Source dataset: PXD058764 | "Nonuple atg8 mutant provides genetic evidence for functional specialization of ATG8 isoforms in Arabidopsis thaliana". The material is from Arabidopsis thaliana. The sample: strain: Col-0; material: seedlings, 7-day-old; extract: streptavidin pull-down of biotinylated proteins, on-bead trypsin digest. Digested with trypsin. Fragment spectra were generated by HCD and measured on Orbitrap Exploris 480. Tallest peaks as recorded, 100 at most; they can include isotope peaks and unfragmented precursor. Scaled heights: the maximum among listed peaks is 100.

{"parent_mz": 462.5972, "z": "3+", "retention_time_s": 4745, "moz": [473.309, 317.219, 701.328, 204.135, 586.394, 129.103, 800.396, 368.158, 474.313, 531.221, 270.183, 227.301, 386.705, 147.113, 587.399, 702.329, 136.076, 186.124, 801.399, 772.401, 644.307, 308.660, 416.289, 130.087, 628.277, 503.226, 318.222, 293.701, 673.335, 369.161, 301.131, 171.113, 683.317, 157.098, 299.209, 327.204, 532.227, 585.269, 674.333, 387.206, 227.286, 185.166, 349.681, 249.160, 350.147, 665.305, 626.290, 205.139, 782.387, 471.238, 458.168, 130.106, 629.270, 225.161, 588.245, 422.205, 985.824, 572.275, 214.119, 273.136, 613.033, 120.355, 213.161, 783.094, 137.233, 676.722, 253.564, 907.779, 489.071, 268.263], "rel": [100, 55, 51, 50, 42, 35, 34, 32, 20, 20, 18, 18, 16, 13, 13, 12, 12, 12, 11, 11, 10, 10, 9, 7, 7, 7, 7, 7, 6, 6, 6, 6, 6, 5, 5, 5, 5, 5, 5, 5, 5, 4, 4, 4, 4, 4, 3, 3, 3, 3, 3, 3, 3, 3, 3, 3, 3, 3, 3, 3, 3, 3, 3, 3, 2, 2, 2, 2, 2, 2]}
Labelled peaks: [(147.11, "y(1)+"), (204.14, "y(2)+"), (317.22, "y(3)+"), (416.29, "y(4)+"), (473.31, "y(5)+"), (586.39, "y(6)+"), (293.70, "y(6)++"), (368.16, "b(3)+"), (531.22, "b(4)+"), (644.31, "b(5)+"), (701.33, "b(6)+"), (800.40, "b(7)+"), (129.10, "y(1)-H2O+"), (130.09, "y(1)-NH3+"), (186.12, "y(2)-H2O+"), (299.21, "y(3)-H2O+"), (350.15, "b(3)-H2O+"), (626.29, "b(5)-H2O+"), (683.32, "b(6)-H2O+"), (782.39, "b(7)-H2O+"), (503.23, "a(4)+"), (673.34, "a(6)+"), (772.40, "a(7)+"), (157.10, "GV internal"), (171.11, "LG internal"), (185.17, "VL-CO internal"), (213.16, "VL internal"), (270.18, "LGV internal"), (273.14, "HY-CO internal"), (301.13, "HY internal"), (327.20, "GVLG internal"), (471.24, "HYLG internal"), (136.08, "Imm-Y"), (130.11, "y(1)-H2O+ 13C"), (205.14, "y(2)+ 13C"), (318.22, "y(3)+ 13C"), (369.16, "b(3)+ 13C"), (474.31, "y(5)+ 13C"), (532.23, "b(4)+ 13C"), (587.40, "y(6)+ 13C"), (674.33, "a(6)+ 13C"), (702.33, "b(6)+ 13C"), (801.40, "b(7)+ 13C")]
Interpretation: TEHYLGVLGVLGK
Certainty: 99%
PTMs: none
Formula: C64H104N16O18
Matched intensity: 85%
Bond coverage: 10 of 12
Order not fixed by the main ion series: T1-H3